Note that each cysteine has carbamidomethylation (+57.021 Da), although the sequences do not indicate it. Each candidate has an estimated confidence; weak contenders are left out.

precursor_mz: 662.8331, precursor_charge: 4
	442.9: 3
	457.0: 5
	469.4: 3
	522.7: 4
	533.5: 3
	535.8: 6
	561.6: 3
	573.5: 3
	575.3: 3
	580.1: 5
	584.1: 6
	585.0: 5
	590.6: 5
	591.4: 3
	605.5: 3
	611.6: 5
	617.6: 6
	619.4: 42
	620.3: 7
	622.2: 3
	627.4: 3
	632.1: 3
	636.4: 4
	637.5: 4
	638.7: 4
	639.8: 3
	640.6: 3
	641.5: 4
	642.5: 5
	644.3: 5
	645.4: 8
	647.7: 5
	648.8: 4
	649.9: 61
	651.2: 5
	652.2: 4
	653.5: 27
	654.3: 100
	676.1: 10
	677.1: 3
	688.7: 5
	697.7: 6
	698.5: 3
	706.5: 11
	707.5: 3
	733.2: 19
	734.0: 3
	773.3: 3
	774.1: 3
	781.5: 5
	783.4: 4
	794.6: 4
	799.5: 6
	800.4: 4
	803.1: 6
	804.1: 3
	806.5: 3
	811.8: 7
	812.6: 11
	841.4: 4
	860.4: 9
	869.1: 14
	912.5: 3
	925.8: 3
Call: EGDRIVEINGTNIGNENHQQVVGR
Confidence: high
Modifications: none; Molecular formula: C108H178N38O40; Calculated monoisotopic mass: 2647.3063 Da; Mass error: -1.1 ppm; Share of listed intensity explained: 32%; Cleavages seen: 5 of 23; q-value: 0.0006; Measured neutral mass: 2647.303 Da; Stretches of unproven order: E1-E7, N9-T11, G14-R24
Peak annotations: 619.4 = y11(2+), 649.9 = b12(2+), 676.1 = y12(2+), 706.5 = b13(2+), 733.2 = y13(2+), 799.5 = b7, 800.4 = b7 iso1, 869.1 = y16(2+), 912.5 = b8

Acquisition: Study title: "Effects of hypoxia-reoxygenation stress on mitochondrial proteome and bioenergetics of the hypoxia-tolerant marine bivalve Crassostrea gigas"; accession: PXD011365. The material is from Magallana gigas. The sample: material: gill mitochondria; extract: phosphoprotein-enriched mitochondrial proteins. Protease for the digest: trypsin. Expect fragment mass errors of up to 0.5 m/z.